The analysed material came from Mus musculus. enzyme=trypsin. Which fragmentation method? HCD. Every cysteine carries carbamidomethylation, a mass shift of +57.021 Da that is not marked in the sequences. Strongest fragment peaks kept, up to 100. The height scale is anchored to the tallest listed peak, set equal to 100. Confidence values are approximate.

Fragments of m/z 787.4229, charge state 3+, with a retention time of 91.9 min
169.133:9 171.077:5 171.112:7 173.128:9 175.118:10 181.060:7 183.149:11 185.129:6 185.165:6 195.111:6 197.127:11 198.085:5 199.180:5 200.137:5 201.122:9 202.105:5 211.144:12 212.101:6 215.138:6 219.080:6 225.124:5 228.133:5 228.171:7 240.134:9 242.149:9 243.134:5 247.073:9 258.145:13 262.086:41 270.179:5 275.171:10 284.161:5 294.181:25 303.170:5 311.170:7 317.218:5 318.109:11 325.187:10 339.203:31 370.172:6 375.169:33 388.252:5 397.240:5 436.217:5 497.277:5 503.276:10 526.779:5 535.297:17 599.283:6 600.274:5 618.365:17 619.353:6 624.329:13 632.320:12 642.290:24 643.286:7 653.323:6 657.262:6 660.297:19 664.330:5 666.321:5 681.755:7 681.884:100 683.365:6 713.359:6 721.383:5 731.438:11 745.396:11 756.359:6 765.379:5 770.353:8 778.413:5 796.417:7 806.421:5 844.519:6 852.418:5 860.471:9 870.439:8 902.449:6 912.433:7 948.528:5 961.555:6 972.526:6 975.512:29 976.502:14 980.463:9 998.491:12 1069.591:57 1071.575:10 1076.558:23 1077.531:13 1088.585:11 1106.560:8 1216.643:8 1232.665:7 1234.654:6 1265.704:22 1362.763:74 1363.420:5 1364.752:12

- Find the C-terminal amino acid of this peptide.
  K, lysine.

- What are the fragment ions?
  275.171 y2 +QK | 388.252 y3 +I | 503.276 y4 +D | 632.320 y5 +E | 745.396 y6 +L | 972.526 y8 +NL | 1069.591 y9 +P | 535.297 y9++ | 1265.704 y11 +PV | 1362.763 y12 +P | 681.884 y12++ | 262.086 b2 +NM(+15.99) | 375.169 b3 +L | 660.297 b6 +PST | 870.439 b8 +PL | 998.491 b9 +Q | 258.145 y2-NH3 | 526.779 y9-NH3++ | 198.085 b2-CH4SO | 311.170 b3-CH4SO | 642.290 b6-H2O | 643.286 b6-NH3 | 852.418 b8-H2O | 1077.531 b10-H2O | 169.133 internal PV-CO | 183.149 internal LP-CO | 195.111 internal PP | 197.127 internal PV | 200.137 internal NL-CO | 211.144 internal LP | 212.101 internal PN | 215.138 internal LE-CO | 225.124 internal LE-H2O | 228.133 internal NL | 242.149 internal LQ | 243.134 internal LE | 294.181 internal PPV | 325.187 internal PNL | 339.203 internal PLQ | 624.329 internal PSTPLQ

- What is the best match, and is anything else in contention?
  NM(+15.99)LPSTPLQPPVPNLLEDIQK
ID confidence: 99%
Could also be: none